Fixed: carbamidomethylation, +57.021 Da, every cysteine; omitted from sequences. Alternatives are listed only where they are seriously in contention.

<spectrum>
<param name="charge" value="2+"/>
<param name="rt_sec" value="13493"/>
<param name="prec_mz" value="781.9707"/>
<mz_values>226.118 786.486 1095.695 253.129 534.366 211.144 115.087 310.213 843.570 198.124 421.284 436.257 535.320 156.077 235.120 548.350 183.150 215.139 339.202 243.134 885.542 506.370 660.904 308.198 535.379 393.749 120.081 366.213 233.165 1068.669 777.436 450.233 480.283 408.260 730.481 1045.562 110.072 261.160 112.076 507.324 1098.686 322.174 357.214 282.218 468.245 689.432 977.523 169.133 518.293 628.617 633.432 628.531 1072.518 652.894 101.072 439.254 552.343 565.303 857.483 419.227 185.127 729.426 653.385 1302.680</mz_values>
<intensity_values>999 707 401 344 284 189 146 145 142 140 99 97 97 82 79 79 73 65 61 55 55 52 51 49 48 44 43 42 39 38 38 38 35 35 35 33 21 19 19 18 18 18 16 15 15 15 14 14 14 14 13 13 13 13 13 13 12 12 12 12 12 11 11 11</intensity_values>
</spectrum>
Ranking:
- ELPQPLVPPLLLPH (high)
Calculated mass: 1561.9232 Da | Precursor mass error: +2.3 ppm | Matched intensity: 55% | Cleavages seen: 8 of 13 | Species: Homo sapiens | Order not shown by the fragments: E1-L2, P3-Q4, L6-V7, P9-L11
Fragment ions: imm. Q 101.072 | imm. H 110.072 | y1+ 156.077 | a2+ 215.139 | y2-H2O+ 235.120 | b2+ 243.134 | y2+ 253.129 | internal PPL 308.198 | internal PLV 310.213 | b3-H2O+ 322.174 | internal LPQ 339.202 | y3+ 366.213 | y7++ 393.749 | internal PPLL 421.284 | internal LPQP 436.257 | b4-H2O+ 450.233 | b4+ 468.245 | internal PPLLL 534.366 | internal PQPLV 535.320 | y10++ 548.350 | b5+ 565.303 | y12++ 660.904 | y6+ 689.432 | y7+ 786.486 | b8-NH3+ 857.483 | y10+ 1095.695

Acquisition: Derived from Homo sapiens. Conditions of this sample: material: formalin-fixed paraffin-embedded tumor tissue; clinical group: diffuse large B-cell lymphoma; mixed: patient tumor and super-SILAC cell line standard; extract: tryptic peptides, strong anion exchange fractionation. Fragmentation was done with HCD.